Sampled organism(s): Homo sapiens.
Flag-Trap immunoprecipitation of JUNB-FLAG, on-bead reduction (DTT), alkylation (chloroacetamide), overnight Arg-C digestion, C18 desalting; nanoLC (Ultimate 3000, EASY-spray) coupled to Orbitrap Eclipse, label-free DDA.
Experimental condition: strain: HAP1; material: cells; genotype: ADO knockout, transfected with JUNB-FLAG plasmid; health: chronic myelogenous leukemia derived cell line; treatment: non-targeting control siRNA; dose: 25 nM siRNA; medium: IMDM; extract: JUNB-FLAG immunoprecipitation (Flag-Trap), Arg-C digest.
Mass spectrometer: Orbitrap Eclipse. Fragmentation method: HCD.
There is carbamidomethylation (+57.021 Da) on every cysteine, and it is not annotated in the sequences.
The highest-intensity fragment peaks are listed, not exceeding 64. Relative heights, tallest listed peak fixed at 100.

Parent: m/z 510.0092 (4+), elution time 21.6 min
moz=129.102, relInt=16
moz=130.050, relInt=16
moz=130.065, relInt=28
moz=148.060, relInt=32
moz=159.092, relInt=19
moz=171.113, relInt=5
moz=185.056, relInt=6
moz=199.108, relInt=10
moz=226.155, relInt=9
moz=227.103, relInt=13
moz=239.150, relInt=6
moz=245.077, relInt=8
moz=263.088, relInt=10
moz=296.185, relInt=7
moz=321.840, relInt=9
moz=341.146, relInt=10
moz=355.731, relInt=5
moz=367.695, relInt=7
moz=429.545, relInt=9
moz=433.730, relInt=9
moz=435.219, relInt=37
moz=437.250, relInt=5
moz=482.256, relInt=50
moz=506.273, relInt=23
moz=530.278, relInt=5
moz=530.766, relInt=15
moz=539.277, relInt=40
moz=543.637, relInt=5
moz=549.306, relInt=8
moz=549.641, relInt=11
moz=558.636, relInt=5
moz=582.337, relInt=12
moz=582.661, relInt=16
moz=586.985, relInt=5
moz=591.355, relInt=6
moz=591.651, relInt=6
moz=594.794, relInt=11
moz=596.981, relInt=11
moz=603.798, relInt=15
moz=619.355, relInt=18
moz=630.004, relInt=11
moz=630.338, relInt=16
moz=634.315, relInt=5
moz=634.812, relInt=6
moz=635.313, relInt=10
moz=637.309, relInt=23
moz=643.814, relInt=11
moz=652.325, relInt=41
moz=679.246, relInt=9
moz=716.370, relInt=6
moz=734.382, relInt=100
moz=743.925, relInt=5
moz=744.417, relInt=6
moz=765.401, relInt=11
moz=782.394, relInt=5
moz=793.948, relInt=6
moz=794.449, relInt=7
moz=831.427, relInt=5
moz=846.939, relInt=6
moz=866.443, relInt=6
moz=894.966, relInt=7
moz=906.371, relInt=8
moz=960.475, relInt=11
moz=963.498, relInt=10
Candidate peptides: {"VRYSLDPENPTKSCKSR": 0.99}
Modified residues: only the fixed ones | Calculated monoisotopic mass: 2036.0109 Da | Precursor mass error: -1.6 ppm | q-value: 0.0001 | Species: Homo sapiens | Neutral mass: 2036.008 Da | Residues whose order the peaks leave open: V1-S4, S13-R17
Fragment matches:
171.11: PT-28 internal
199.11: PT internal
227.10: PE internal
239.15: b2-17
321.84: y8(3+)
341.15: PEN internal
367.70: b6(2+)
433.73: y7(2+)
435.22: y11(3+)
482.26: y8(2+)
506.27: b4
530.77: y9-17(2+)
539.28: y9(2+)
594.79: y10-18(2+)
603.80: y10(2+)
619.36: b5
637.31: y5
643.81: y11-17(2+)
652.33: y11(2+)
716.37: b6-18
734.38: b6
765.40: y6
866.44: y7
960.48: b8
963.50: y8